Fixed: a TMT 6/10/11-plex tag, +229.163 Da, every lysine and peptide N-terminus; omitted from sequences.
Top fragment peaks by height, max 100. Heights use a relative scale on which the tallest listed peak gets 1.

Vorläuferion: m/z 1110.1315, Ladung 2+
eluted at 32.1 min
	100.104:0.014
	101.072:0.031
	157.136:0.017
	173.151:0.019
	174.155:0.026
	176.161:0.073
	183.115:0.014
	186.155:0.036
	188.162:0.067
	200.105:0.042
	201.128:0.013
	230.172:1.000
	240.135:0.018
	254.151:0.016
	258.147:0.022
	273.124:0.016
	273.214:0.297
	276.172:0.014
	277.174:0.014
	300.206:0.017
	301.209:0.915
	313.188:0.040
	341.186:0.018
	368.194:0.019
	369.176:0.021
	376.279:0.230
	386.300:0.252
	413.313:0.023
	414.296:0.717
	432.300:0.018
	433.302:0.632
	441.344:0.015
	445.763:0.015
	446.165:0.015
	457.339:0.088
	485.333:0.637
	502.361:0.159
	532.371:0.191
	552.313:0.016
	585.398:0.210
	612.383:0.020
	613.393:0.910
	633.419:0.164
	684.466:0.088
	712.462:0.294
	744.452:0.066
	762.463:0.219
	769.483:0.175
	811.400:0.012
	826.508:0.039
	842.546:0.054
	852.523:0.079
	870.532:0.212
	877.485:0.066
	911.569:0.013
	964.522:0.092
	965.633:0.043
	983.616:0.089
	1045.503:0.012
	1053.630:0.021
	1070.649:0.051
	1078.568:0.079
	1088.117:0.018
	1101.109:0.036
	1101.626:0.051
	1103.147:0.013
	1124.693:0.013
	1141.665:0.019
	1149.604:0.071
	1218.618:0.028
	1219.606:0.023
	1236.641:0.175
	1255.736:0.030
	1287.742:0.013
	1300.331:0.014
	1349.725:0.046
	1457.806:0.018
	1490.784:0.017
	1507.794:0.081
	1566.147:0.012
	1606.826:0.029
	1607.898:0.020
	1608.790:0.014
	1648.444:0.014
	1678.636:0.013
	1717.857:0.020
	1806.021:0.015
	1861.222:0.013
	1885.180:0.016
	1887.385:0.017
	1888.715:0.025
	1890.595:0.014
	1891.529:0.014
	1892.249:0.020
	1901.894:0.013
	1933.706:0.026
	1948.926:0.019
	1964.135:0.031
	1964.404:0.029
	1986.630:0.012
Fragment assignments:
- 101.072: Q immonium
- 200.105: AQ internal
- 230.172: cleaved tag
- 240.135: VGT-H2O internal
- 258.147: VGT internal
- 273.124: SAN internal
- 273.214: a1
- 301.209: b1
- 313.188: IAQ internal
- 376.279: y1
- 386.300: a2
- 414.296: b2
- 433.302: y2
- 457.339: a3
- 485.333: b3
- 532.371: y3
- 585.398: a4
- 613.393: b4
- 633.419: y4
- 684.466: a5
- 712.462: b5
- 744.452: y5-H2O
- 762.463: y5
- 769.483: b6
- 852.523: b7-H2O
- 870.532: b7
- 877.485: y6
- 964.522: y7
- 983.616: b8
- 1053.630: b9-NH3
- 1070.649: b9
- 1078.568: y8
- 1149.604: y9
- 1218.618: y10-H2O
- 1219.606: y10-NH3
- 1236.641: y10
- 1255.736: b11
- 1349.725: y11
- 1507.794: y13
Likeliest peptide: AIAQVGTISANSDETVGK
P(correct): 0.99
Also possible: none found
Modifications: only the fixed ones
Elemental formula: C89[13C]8H165N23[15N]2O33
Calculated monoisotopic mass: 2218.2211 Da
Precursor mass error: +12.3 ppm
Bond coverage: 17 of 17
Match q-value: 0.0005

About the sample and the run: TMT-labelled peptides; LC-MS/MS with Top10 HCD, isolation window 2, stepped collision energy 45, 60 min gradient. Proteins were subjected to digestion with trypsin. Fragmented by HCD.